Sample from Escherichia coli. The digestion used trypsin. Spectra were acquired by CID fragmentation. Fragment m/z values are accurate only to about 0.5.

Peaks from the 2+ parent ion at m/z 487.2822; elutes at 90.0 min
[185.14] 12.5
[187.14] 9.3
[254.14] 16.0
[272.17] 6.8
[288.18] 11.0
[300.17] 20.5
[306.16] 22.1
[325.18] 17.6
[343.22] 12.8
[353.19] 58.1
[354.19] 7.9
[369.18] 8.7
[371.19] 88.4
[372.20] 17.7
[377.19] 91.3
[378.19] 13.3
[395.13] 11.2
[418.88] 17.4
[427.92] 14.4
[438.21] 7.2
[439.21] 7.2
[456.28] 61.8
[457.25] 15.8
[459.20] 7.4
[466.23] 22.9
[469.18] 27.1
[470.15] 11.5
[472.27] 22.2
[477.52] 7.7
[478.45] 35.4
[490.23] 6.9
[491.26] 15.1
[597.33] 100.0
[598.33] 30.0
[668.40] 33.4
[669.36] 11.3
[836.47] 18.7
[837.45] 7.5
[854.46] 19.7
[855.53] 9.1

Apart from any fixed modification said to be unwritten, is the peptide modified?
No, none.

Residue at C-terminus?
Threonine, written T.

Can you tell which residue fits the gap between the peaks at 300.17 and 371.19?
The step is 71.02; alanine (A) has residue mass 71.04 and matches it.

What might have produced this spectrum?
ALDAIIASVT - 0.99

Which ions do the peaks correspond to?
185.14  b2
272.17  a3
288.18  y3-18
300.17  b3
306.16  y3
343.22  a4
353.19  b4-18
371.19  b4
372.20  b4 13C
377.19  y4
378.19  y4 13C
466.23  b5-18
472.27  y5-18
478.45  precursor-18^2+
490.23  y5
597.33  b6
598.33  b6 13C
668.40  b7
669.36  b7 13C
836.47  b9-18
837.45  b9-18 13C
854.46  b9
855.53  b9 13C